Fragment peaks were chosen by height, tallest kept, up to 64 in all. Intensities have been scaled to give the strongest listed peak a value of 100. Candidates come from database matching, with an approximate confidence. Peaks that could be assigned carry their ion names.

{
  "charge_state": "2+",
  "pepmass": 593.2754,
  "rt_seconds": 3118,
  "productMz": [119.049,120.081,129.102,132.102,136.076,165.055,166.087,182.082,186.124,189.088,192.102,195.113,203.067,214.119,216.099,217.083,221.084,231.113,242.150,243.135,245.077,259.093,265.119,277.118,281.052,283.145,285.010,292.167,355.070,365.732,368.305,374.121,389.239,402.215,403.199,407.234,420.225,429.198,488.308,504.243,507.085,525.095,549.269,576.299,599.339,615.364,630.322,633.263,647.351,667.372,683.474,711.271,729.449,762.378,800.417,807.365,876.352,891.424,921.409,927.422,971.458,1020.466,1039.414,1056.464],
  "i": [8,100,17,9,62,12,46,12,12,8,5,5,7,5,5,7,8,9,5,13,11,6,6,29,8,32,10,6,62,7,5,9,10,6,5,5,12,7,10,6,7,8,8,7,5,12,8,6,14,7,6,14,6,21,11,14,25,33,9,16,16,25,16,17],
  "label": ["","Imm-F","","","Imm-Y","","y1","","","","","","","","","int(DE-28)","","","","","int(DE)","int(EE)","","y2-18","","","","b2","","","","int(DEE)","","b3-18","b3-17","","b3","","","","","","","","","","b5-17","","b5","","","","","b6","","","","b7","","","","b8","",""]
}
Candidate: KYQQVDEEF - very high, 99%
Calculated monoisotopic mass: 1184.5350 Da
Bonds covered: 6 of 8
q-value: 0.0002
Protein's organism: Homo sapiens
Observed mass: 1184.536 Da

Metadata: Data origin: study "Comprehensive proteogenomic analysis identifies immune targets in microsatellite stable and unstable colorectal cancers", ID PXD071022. Material from Homo sapiens was analysed. Sample conditions: material: primary tumor tissue (large intestine); clinical group: colorectal adenocarcinoma; extract: HLA class I peptides (W6/32 immunoprecipitation). Was there a digestion step? No, the peptides were measured without protease treatment. Run on Orbitrap Ascend.